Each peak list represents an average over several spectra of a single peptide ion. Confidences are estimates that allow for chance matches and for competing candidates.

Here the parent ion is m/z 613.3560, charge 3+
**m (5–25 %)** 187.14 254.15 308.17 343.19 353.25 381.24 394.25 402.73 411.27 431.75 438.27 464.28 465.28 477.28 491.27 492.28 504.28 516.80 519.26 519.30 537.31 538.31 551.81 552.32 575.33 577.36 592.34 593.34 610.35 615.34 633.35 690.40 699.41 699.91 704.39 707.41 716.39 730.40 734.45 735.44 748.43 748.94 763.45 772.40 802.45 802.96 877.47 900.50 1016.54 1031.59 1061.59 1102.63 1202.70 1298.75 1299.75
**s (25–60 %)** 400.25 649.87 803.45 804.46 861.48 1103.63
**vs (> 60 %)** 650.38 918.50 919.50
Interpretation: TLQ(deam)PVPVAIGGPGLHPGVK (99%)
Formula: C85H140N22O23; Monoisotopic mass: 1837.0462 Da; Share of listed intensity explained: 47%; Backbone bonds with an ion: 10 of 18; Protein: 2,3-bisphosphoglycerate-independent phosphoglycerate mutase (P30792); Residues: 502-520; Residues the ladder does not order: T1-P4, P6-V7, G13-L14, P16-K19
Matched peaks: {"y4": 400.25, "y5": 537.31, "y7": 707.41, "y8": 804.46, "y8++": 402.73, "y9": 861.48, "y10": 918.50, "y11": 1031.59, "y12": 1102.63, "y12++": 551.81, "y14": 1298.75, "y14++": 649.87, "y15++": 699.41, "a2": 187.14, "internal PGV": 254.15, "internal GLH": 308.17, "internal PVAI": 381.24, "internal PVAIG": 438.27, "internal PVPVA": 464.28, "internal PVPVAI": 577.36, "y15++ 13C": 699.91, "y10 13C": 919.50}

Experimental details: Sample species: Zea mays. Fragmentation method: CID.